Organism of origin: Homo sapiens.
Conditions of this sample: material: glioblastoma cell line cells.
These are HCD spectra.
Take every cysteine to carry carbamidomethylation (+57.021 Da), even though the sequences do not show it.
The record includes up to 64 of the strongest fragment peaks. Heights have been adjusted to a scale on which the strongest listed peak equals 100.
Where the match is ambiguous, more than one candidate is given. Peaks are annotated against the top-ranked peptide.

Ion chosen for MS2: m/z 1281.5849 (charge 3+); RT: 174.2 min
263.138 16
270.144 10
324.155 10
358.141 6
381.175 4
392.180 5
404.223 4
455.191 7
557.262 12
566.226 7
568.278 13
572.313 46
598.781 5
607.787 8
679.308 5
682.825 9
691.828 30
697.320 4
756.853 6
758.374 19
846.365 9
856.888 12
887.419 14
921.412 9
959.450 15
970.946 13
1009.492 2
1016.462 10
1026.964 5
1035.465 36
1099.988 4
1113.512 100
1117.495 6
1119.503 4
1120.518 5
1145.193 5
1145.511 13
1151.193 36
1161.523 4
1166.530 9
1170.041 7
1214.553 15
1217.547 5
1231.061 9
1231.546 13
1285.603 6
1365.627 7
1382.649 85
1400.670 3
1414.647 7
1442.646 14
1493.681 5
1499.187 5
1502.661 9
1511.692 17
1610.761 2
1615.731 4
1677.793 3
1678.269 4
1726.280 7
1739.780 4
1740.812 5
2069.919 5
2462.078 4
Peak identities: 404.22 -> y3; 572.31 -> y5; 758.37 -> y7; 887.42 -> y8; 557.26 -> y10 2+; 1214.55 -> y11; 607.79 -> y11 2+; 1285.60 -> y12; 1382.65 -> y13; 691.83 -> y13 2+; 1511.69 -> y14; 1610.76 -> y15; 1739.78 -> y16; 1442.65 -> y26 2+; 1499.19 -> y27 2+; 1726.28 -> y31 2+; 1151.19 -> y31 3+; 263.14 -> b2; 392.18 -> b3; 846.37 -> b7; 959.45 -> b8; 1016.46 -> b9; 1113.51 -> b10; 1400.67 -> b12; 1166.53 -> b20 2+; 1231.06 -> b21 2+; 1365.63 -> b24 2+; 598.78 -> y11-H2O 2+; 682.83 -> y13-H2O 2+; 1493.68 -> y14-H2O; 1099.99 -> y20-H2O 2+; 568.28 -> b5-H2O; 697.32 -> b6-H2O; 270.14 -> internal PAT; 324.16 -> internal EPP; 358.14 -> internal PEM; 455.19 -> internal PPEM
Peptide candidates:
  YVEPPEMIGPMRPEQFSDEVEPATPEEGEPATQR | 0.70
  YVQ(+0.98)PPEMIGPMRPEQFSDEVEPATPEEGEPATQR | 0.20